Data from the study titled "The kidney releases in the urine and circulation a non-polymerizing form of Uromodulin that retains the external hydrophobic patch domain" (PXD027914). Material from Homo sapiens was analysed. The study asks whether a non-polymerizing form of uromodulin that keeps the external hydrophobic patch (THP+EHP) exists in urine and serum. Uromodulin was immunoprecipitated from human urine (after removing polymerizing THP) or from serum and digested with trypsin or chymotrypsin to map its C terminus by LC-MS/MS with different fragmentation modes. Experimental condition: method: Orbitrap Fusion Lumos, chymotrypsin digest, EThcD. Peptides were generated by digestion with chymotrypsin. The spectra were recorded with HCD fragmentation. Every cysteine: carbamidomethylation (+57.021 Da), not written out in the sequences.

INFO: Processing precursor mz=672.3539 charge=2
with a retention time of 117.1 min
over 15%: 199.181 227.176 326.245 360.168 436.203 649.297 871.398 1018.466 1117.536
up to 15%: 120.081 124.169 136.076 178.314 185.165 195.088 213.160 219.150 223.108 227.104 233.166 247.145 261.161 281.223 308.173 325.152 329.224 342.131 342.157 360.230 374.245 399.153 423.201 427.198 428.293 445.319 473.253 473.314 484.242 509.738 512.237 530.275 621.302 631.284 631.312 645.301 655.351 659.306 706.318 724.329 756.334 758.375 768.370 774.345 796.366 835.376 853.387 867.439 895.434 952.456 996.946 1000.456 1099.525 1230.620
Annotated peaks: 223.108: y2+ +GF | 360.168: y3+ +H | 473.253: y4+ +I | 530.275: y5+ +G | 645.301: y6+ +D | 774.345: y7+ +E | 871.398: y8+ +P | 436.203: y8++ | 1018.466: y9+ +F | 509.738: y9++ | 1117.536: y10+ +V | 1230.620: y11+ +I | 227.176: b2+ +II | 326.245: b3+ +V | 473.314: b4+ +F | 342.157: y3-H2O+ | 756.334: y7-H2O+ | 853.387: y8-H2O+ | 427.198: y8-H2O++ | 1000.456: y9-H2O+ | 1099.525: y10-H2O+ | 199.181: a2+ | 445.319: a4+ | 185.165: internal-IV-CO | 195.088: internal-HG | 213.160: internal-IV | 219.150: internal-VF-CO | 227.104: internal-PE | 247.145: internal-VF | 308.173: internal-GIH | 342.131: internal-PED | 360.230: internal-IVF | 399.153: internal-PEDG | 423.201: internal-DGIH | 512.237: internal-PEDGI | 649.297: internal-PEDGIH | 120.081: F immonium
Candidate peptides:
1. IIVFPEDGIHGF - 99%
Formula: C65H94N14O17; Calculated mass: 1342.6921 Da; Precursor mass error: +0.8 ppm